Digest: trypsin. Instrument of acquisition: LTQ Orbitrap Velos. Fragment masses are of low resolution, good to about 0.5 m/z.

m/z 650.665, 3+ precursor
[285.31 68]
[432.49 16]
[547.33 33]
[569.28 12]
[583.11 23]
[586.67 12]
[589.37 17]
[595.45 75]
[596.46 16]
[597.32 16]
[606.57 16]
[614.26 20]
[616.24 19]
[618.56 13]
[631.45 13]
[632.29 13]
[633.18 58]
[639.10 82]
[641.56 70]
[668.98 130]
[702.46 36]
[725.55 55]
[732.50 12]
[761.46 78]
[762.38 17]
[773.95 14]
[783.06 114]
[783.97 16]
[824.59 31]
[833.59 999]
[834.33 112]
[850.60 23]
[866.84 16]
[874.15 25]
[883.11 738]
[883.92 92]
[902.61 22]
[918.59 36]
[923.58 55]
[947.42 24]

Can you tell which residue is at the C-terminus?
Lysine, written K.

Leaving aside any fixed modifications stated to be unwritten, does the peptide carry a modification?
Nope.

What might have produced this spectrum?
  NAVTDLFNKGEDVDTLAK, secure, 99%

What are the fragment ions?
y15++ at 833.59, y16++ at 883.11, y12++ at 668.98, y14++ at 783.06, b3 at 285.31, y13++ at 725.55, y17++ at 918.59, b13++ at 702.46, y5 at 547.33, y15-H2O++ at 824.59, y16-H2O++ at 874.15, y9 at 947.42, b17++ at 902.61

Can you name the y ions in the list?
y5, y9, y12, y13, y14, y15, y16 and y17.

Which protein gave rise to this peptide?
Small ribosomal subunit protein mS35 mitochondrial conserved domain-containing protein (BEMITA_LOCUS3572, A0A9P0A529), residues 306 to 323.

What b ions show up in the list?
b3, b13 and b17.